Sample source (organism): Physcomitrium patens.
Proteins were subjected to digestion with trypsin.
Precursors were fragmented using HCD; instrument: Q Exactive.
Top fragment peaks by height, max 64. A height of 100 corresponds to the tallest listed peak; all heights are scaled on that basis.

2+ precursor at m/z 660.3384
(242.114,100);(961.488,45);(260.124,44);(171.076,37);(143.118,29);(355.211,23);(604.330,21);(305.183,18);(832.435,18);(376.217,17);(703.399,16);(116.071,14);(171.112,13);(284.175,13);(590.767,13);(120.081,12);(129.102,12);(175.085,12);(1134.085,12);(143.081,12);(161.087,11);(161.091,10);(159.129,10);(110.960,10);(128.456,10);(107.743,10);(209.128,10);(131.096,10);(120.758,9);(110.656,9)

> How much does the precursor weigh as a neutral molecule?
1318.662 Da, the result of (m/z minus 1.00728) times 2.

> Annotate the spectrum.
y1-H2O 129.102
AV-CO internal 143.118
a2 161.091
b2-H2O 171.076
AV internal 171.112
b3-H2O 242.114
b3 260.124
y3 305.183
y4 376.217
y6 604.330
y7 703.399
y8 832.435
y9 961.488

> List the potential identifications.
STAVEEVDIATGK (confidence 0.99)

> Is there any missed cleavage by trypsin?
Zero missed sites.

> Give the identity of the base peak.
m/z 242.114, ion b3-H2O, the first 3 residues (STA), charge 1+ after loss of water.

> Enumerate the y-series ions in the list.
y3, y4, y6, y7, y8 and y9.